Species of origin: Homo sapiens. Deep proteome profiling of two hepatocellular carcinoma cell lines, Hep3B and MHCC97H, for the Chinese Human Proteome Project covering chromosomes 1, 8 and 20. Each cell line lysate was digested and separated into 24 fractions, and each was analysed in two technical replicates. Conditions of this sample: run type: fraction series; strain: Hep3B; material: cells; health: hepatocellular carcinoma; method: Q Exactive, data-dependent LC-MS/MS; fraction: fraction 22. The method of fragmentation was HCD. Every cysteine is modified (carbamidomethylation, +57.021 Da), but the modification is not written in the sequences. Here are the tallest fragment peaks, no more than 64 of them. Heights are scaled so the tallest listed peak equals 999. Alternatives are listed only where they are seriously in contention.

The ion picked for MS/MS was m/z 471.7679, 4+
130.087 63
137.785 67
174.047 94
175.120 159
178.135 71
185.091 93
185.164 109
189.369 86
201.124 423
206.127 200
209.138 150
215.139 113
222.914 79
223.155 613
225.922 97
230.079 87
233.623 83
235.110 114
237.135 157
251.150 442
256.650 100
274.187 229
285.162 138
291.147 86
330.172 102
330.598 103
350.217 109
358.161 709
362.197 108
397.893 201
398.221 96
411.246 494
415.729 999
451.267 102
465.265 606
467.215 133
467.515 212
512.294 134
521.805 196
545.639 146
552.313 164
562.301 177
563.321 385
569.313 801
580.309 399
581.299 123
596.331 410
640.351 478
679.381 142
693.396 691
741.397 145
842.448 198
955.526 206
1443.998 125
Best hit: HIDTILHVLTTAGTHVR - 0.99
Formula: C83H138N26O24 | Precursor mass error: +2.5 ppm | From protein: AP-1 complex subunit gamma-like 2 (AP1G2, O75843) | Residues: 419-435 | Order taken from the database: H1-I2, D3-I5
Identified fragments:
175.120 y1
274.187 y2
411.246 y3
206.127 y3 2+
512.294 y4
256.650 y4 2+
569.313 y5
285.162 y5 2+
640.351 y6
741.397 y7
842.448 y8
955.526 y9
596.331 y11 2+
397.893 y11 3+
251.150 b2
580.309 b5
693.396 b6
415.729 b7 2+
465.265 b8 2+
521.805 b9 2+
362.197 y7-H2O 2+
562.301 b5-H2O
563.321 b10-H2O 2+
223.155 a2
552.313 a5
209.138 HV-CO internal
215.139 TI internal
237.135 HV internal
350.217 LHV internal
451.267 HVLT internal